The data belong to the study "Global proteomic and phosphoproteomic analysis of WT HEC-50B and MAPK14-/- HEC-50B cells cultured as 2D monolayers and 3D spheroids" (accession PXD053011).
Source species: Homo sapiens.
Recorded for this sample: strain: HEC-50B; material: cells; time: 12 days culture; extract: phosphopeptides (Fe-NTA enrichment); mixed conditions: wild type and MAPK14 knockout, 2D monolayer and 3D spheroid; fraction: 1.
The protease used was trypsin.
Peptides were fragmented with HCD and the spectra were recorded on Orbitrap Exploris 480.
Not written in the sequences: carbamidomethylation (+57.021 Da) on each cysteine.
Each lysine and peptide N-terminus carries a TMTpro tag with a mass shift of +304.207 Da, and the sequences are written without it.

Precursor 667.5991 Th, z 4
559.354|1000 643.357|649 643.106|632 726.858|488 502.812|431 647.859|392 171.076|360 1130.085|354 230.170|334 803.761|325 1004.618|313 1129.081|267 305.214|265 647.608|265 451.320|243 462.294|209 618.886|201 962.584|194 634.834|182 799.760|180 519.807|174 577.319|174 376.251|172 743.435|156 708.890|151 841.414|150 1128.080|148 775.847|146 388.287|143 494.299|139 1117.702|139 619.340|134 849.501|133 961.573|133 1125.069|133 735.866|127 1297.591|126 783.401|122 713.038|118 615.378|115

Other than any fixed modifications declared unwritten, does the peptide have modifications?
Yes, specifically phosphorylation on S7.

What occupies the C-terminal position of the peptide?
Lysine, i.e. K.

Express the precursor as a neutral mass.
2666.367 Da, obtained as 4 × (m/z − 1.00728).

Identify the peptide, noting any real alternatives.
AKDDDDS[+79.9663]DIPTAQRK [99%]

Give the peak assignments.
y1 451.320
y6 1004.618
y6(2+) 502.812
y7 1117.702
y7(2+) 559.354
b1 376.251
b3(2+) 462.294
b4(2+) 519.807
b5(2+) 577.319
b6(2+) 634.834
b8(2+) 775.847
y6-NH3(2+) 494.299
y10-H3PO4(2+) 708.890
b8-H3PO4(2+) 726.858
b9-H3PO4(2+) 783.401
p-H3PO4(4+) 643.106
cleaved tag 305.214
p-H3PO4(4+)+i 643.357

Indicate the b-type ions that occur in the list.
b1, b3, b4, b5, b6 and b8.

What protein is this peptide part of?
C-Jun-amino-terminal kinase-interacting protein 4 (SPAG9, O60271), residues 487 to 501.